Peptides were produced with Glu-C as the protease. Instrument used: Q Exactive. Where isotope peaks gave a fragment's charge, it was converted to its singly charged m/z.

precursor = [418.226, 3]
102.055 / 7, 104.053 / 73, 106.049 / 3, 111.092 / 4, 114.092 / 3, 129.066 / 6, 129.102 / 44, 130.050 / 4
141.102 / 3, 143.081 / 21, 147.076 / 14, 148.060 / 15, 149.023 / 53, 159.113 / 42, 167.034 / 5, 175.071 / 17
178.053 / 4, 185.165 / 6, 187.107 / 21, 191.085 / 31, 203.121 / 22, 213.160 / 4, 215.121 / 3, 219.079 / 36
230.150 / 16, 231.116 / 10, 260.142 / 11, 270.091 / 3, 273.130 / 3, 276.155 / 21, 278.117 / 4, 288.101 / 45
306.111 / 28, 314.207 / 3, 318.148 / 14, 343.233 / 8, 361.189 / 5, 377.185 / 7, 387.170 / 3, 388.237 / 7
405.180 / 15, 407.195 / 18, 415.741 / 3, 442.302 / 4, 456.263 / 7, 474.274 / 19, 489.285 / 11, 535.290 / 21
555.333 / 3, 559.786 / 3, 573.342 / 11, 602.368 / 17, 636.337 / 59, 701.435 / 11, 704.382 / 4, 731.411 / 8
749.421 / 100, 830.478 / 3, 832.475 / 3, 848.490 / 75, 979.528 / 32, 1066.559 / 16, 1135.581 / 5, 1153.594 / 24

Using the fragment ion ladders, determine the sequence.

Since the precursor at m/z 418.226 has charge 3+, its neutral mass is 1251.656 Da.

Take water plus a proton (19.018) as the start and read the y series from the C-terminus:
y1 148.060: +129.042 = E
y2 276.155: +128.095 = K
y3 407.195: +131.040 = M
y4 535.290: +128.095 = K
y5 636.337: +101.047 = T
y6 749.421: +113.084 = L/I
y7 848.490: +99.069 = V
y8 979.528: +131.038 = M
y9 1066.559: +87.031 = S
y10 1153.594: +87.035 = S
What is left from the last y ion to MH+: 99.07 = V

The b ions, taken from the N-terminus, build up from a proton (1.007):
b2 187.107: +186.100 = possibly S + V (order not shown)
b4 405.180: +218.073 = possibly A + M(+15.99), or M + S (order not shown)

The matching peptide is VSSMVLTKMKE; 1251.657 Da is its calculated mass. Telling L from I takes more than these masses.

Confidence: 0.99
Fragment ions: 749.421 is y6; 848.490 is y7; 104.053 is immonium M; 636.337 is y5; 288.101 is int. SSM-18; 159.113 is a2; 219.079 is int. SM; 979.528 is y8; 191.085 is int. SM-28; 306.111 is int. SSM; 1153.594 is y10; 203.121 is int. MV-28; 187.107 is b2; 535.290 is y4; 276.155 is y2; 474.274 is int. LTKM; 407.195 is y3; 175.071 is int. SS; 1066.559 is y9; 230.150 is int. TK; 405.180 is b4; 148.060 is y1; 318.148 is int. SMV; 147.076 is int. SS-28; 260.142 is int. KM; 489.285 is int. TKMK; 231.116 is int. MV; 731.411 is y6-18; 343.233 is int. LTK; 388.237 is int. KMK; 102.055 is immonium E; 377.185 is a4; 185.165 is int. VL-28; 1135.581 is y10-18; 361.189 is int. TKM; 442.302 is int. VLTK; 130.050 is y1-18; 213.160 is int. VL; 830.478 is y7-18; 415.741 is y7-18^2+; 387.170 is b4-18; 314.207 is int. VLT